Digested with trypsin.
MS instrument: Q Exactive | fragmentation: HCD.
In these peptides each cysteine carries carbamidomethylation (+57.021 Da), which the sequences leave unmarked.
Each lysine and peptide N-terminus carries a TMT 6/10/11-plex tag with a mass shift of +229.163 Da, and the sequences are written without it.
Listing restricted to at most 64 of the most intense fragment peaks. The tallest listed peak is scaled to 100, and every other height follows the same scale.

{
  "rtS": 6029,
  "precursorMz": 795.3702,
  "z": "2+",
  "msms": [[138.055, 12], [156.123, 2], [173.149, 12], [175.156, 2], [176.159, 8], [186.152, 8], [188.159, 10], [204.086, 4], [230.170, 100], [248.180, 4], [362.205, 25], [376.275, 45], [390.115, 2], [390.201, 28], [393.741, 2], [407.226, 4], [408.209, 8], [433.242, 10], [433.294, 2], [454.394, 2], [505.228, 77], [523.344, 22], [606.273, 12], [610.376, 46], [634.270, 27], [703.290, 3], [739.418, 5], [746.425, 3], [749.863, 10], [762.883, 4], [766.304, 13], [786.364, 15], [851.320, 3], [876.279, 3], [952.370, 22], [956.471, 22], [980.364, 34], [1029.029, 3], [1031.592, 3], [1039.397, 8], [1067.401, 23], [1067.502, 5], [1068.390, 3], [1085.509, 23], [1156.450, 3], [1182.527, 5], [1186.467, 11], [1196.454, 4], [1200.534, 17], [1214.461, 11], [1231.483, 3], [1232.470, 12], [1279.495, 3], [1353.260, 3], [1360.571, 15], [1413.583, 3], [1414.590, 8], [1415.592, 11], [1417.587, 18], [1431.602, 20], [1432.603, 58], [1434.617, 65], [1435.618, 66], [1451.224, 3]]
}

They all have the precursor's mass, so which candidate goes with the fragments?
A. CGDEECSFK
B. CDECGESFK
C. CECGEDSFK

B (CDECGESFK). Series b and y, matched ions: 8 for A, 14 for B and 8 for C.

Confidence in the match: 99%
Peak assignments: 376.275: y1 | 523.344: y2 | 610.376: y3 | 739.418: y4 | 956.471: y6 | 1085.509: y7 | 1200.534: y8 | 390.201: b1 | 505.228: b2 | 634.270: b3 | 851.320: b5 | 980.364: b6 | 1067.401: b7 | 1214.461: b8 | 1067.502: y7-18 | 1182.527: y8-18 | 1196.454: b8-18 | 362.205: a1 | 606.273: a3 | 952.370: a6 | 1039.397: a7 | 1186.467: a8 | 786.364: precursor-18^2 | 230.170: cleaved tag